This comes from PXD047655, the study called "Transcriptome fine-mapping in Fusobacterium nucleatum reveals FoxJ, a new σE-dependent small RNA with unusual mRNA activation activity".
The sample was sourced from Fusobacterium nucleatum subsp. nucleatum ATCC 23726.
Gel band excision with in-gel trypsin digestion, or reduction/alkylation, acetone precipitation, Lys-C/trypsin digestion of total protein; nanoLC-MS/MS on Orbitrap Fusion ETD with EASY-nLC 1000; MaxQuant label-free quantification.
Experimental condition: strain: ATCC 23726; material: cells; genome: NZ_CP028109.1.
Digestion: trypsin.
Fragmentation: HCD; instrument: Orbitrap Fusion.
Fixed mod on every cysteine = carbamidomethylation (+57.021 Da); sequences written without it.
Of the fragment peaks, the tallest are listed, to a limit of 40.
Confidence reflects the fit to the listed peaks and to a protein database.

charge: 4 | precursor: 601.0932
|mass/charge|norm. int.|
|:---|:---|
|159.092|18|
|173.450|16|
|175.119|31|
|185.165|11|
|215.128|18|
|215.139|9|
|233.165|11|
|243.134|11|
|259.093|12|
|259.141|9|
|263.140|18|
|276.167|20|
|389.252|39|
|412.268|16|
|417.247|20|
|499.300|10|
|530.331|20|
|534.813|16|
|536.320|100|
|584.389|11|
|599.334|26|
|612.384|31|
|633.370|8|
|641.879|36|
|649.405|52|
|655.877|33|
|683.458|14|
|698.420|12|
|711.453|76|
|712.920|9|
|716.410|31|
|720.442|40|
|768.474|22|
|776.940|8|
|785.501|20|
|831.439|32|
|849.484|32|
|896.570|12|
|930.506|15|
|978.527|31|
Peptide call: GRVVSLVGKGDEIIEEALFLTR
ID confidence: very strong, 99%
Other possibilities: nothing close
Modifications: none
Elemental formula: C107H181N29O33
Monoisotopic mass: 2400.3377 Da
Precursor error: +2.5 ppm
Share of listed intensity explained: 69%
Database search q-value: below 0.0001
Protein's organism: Fusobacterium nucleatum
Precursor neutral mass: 2400.344 Da
Stretches of unproven order: G1-V4, G10-D11
Ion assignments:
- y1, 175.119
- internal LT, 215.139
- internal EI, 243.134
- internal EE, 259.093
- y2-NH3, 259.141
- y2, 276.167
- y3, 389.252
- b4, 412.268
- b5, 499.300
- b11 2+, 534.813
- y4, 536.320
- a6, 584.389
- b12 2+, 599.334
- b6, 612.384
- y5, 649.405
- b13 2+, 655.877
- a7, 683.458
- b7, 711.453
- y6, 720.442
- b8, 768.474
- b15 2+, 776.940
- y7, 849.484
- b9, 896.570
- y8, 978.527
Likely also present: VLANNSSAIVDWLIER [z=3] - y3 417.247, y4 530.331, y5 716.410, y6 831.439, y7 930.506